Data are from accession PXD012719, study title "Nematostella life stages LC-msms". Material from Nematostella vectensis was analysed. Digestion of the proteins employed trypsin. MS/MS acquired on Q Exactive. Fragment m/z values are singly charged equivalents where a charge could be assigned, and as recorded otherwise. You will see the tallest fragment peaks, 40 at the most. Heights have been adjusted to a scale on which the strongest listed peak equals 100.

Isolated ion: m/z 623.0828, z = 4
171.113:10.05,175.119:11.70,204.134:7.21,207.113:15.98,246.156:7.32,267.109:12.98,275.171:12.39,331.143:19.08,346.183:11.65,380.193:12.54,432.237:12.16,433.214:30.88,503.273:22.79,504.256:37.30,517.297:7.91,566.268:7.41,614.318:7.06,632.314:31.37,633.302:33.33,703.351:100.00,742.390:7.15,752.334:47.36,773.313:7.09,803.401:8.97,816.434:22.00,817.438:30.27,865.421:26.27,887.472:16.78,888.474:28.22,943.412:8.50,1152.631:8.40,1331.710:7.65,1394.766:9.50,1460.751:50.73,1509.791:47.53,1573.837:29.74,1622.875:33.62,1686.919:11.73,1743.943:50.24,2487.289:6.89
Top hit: SFISGHILPIEHELLGIEASGNR (confidence 0.99)
PTMs: none | Monoisotopic mass: 2488.3074 Da | Mass error: -2.1 ppm | Backbone bonds with an ion: 10 of 22 | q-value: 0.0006 | Protein: Acyl-CoA dehydrogenase family member 10 (NEMVEDRAFT_v1g102677, A7S305) | Neutral mass: 2488.302 Da | Residues the ladder does not order: S1-I7, L8-H12, I17-E18, G21-N22
Assigned peaks: 175.119 [y1]; 207.113 [a2]; 346.183 [y3]; 380.193 [int. IEH]; 433.214 [y4]; 504.256 [y5]; 742.390 [b7]; 803.401 [y8]; 1331.710 [b12]; 1460.751 [b13]; 1573.837 [b14]; 1686.919 [b15]; 1743.943 [b16]